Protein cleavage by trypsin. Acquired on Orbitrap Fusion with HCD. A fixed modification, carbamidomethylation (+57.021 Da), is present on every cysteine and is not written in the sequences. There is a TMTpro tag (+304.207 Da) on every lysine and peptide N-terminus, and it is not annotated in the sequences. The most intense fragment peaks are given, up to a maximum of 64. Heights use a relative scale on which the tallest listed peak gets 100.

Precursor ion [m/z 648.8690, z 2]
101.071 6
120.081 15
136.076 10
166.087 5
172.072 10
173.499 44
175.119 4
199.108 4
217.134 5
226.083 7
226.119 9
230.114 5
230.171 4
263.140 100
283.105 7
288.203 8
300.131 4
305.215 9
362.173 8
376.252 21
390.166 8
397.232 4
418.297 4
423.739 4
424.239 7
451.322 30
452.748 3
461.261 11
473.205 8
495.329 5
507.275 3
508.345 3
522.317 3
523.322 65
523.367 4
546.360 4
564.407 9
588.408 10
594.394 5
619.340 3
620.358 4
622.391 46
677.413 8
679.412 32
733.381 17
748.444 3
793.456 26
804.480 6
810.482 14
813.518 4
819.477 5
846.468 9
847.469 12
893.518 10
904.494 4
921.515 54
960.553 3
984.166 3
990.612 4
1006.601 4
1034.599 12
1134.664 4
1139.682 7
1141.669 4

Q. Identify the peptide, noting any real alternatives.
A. {"AFVGNQLPF": "99%"}

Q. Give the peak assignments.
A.
| m/z | ion |
|---|---|
| 166.087 | y1+ |
| 263.140 | y2+ |
| 376.252 | b1+ |
| 523.322 | b2+ |
| 622.391 | b3+ |
| 679.412 | b4+ |
| 793.456 | b5+ |
| 921.515 | b6+ |
| 1034.599 | b7+ |
| 904.494 | b6-NH3+ |
| 495.329 | a2+ |
| 594.394 | a3+ |
| 893.518 | a6+ |
| 1006.601 | a7+ |
| 172.072 | int GN |
| 300.131 | int GNQ |
| 101.071 | Q immonium |
| 120.081 | F immonium |
| 305.215 | cleaved tag |

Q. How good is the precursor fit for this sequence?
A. With a calculated m/z of 648.8672, the error comes to +2.8 ppm.

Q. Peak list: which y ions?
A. y1 and y2.

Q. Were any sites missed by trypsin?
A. Zero.